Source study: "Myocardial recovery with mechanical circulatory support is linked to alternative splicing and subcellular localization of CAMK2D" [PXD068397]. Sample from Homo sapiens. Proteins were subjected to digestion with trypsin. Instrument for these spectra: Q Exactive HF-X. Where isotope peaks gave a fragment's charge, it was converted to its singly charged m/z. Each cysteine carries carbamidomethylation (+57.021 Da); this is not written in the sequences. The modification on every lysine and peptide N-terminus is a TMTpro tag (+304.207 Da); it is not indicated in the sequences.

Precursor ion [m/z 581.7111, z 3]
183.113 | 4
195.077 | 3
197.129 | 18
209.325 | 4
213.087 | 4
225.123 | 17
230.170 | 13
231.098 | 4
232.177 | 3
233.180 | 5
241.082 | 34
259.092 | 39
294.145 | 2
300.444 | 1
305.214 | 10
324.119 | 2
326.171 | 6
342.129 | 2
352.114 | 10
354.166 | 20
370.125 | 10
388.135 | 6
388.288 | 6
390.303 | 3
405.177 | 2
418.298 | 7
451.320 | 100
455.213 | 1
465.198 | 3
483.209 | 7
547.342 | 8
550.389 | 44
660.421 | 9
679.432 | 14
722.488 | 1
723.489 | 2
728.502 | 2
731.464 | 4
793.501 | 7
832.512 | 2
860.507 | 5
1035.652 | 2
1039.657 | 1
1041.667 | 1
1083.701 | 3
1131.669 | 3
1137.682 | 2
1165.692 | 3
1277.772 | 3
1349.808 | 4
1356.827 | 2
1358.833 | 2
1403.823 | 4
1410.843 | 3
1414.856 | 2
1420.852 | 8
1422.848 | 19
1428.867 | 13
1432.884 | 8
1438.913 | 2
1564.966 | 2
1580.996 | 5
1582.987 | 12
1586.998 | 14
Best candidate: LELAEKK
Assignment confidence: 0.50
Alternative assignments: LEIAEKK, 0.50
Ion assignments for the first candidate:
cleaved tag	305.214
a1	390.303
b1	418.298
y1	451.320
b2	547.342
b3	660.421
b4	731.464
a5	832.512
b5	860.507
y4	1083.701